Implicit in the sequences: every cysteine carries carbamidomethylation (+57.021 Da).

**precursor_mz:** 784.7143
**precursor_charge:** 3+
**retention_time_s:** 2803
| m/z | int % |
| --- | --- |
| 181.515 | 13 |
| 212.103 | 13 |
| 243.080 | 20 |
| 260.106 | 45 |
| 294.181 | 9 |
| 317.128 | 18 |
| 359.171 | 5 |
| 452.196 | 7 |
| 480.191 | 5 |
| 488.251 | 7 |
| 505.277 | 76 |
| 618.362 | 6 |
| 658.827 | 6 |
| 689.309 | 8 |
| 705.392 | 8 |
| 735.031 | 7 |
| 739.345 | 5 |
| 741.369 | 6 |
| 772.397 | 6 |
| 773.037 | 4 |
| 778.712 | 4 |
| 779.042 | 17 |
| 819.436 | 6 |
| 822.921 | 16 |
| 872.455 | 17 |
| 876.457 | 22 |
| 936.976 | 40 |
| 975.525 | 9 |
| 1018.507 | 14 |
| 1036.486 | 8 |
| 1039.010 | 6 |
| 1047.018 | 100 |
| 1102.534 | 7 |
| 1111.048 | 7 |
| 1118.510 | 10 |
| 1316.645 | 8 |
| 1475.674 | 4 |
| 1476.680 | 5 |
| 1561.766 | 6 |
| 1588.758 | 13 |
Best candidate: MQGYEVTRAPEDVGNSIPNFK (confidence 99%)
Formula: C102H158N28O34S
Intensity explained: 88%
Taxon: Chlamydomonas reinhardtii
Observed mass: 2351.121 Da
Marked peaks: 212.10 int(PN), 243.08 b2-NH3, 260.11 b2, 294.18 y2, 317.13 b3, 359.17 int(PNF), 452.20 a4, 480.19 b4, 488.25 y4-NH3, 505.28 y4, 618.36 y5, 658.83 y12^2, 689.31 b12^2, 705.39 y6, 772.40 y14^2, 778.71 parent-H2O^3, 779.04 parent-NH3^3, 819.44 y7, 822.92 y15^2, 872.46 y16^2, 876.46 y8, 936.98 y17^2, 975.53 y9, 1018.51 y18^2, 1036.49 b9, 1047.02 y19^2, 1102.53 y20-NH3^2, 1111.05 y20^2, 1316.65 y12, 1476.68 b13

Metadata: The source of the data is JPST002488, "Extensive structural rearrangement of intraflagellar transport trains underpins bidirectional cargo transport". The sample originates from Chlamydomonas reinhardtii. Digest: trypsin. Which instrument? Orbitrap Eclipse.